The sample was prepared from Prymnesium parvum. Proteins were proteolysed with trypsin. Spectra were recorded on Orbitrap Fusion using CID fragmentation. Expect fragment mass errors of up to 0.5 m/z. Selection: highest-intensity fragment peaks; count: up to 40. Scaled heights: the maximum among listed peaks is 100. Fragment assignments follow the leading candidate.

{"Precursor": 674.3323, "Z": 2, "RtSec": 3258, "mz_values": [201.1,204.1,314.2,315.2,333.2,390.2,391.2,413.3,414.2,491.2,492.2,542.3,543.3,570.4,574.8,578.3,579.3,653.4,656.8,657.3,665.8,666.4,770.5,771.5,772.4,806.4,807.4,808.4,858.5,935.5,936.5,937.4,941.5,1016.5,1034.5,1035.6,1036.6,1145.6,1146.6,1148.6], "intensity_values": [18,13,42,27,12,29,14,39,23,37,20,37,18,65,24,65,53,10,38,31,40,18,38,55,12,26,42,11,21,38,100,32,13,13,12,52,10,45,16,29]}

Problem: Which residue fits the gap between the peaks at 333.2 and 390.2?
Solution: Between the peaks lies a gap of 57.0, matching glycine (G), for which the residue mass is 57.0.

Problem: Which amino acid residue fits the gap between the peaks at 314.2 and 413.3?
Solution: The interval measures 99.1 and matches valine (V), residue mass 99.1.

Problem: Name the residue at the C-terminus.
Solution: Lysine, i.e. K.

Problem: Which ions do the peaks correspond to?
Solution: 201.1 is b2 | 204.1 is y2 | 314.2 is b3 | 333.2 is y3 | 390.2 is y4 | 413.3 is b4 | 491.2 is y5 | 542.3 is b5 | 543.3 is b5 isotope | 574.8 is y11++ | 578.3 is y6 | 653.4 is b6-H2O | 665.8 is prec-H2O++ | 770.5 is b7 | 806.4 is y8 | 935.5 is y9 | 1016.5 is y10-H2O | 1034.5 is y10

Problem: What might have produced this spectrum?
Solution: AELVEEVSTGEGK [0.99]

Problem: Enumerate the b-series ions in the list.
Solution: b2, b3, b4, b5 and b7.

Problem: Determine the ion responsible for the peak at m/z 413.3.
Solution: m/z 413.3: b4, the first 4 residues (AELV), charge 1+.

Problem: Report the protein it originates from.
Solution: T-complex protein 1 subunit delta (AB1Y20_014636, A0AB34IE59), residues 369 to 381.

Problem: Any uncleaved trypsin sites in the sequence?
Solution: Zero.